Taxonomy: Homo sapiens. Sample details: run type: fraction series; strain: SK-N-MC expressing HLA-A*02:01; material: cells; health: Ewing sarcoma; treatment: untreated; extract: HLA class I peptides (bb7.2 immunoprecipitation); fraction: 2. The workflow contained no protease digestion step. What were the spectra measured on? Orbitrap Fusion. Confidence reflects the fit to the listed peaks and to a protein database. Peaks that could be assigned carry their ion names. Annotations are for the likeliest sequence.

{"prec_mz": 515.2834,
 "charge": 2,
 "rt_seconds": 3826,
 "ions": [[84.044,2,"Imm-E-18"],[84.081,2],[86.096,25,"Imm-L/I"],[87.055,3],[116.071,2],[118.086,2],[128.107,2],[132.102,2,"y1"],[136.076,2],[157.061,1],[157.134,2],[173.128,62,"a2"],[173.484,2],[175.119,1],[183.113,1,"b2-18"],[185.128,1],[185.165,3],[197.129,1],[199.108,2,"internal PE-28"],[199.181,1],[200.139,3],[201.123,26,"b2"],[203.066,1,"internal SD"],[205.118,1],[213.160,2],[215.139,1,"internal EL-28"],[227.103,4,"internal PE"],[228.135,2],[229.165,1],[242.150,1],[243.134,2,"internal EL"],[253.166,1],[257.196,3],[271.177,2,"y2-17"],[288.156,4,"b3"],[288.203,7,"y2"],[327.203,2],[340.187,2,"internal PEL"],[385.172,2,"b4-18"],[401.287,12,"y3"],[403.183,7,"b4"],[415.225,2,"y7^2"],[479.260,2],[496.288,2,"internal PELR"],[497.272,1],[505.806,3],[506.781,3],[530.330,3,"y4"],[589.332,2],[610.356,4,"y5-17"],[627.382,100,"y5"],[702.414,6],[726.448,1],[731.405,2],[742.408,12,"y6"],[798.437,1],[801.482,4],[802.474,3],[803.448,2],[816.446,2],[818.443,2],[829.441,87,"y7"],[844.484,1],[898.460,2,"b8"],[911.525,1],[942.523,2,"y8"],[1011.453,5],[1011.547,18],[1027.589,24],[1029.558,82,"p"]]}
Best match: SLSDPELRL
Estimated confidence: very strong, 99%
Modified residues: none; Elemental formula: C44H76N12O16; Theoretical neutral mass: 1028.5502 Da; Mass error: +2.0 ppm; Cleavages seen: 8 of 8; Protein's organism: Homo sapiens; Observed mass: 1028.552 Da; Order taken from the database: none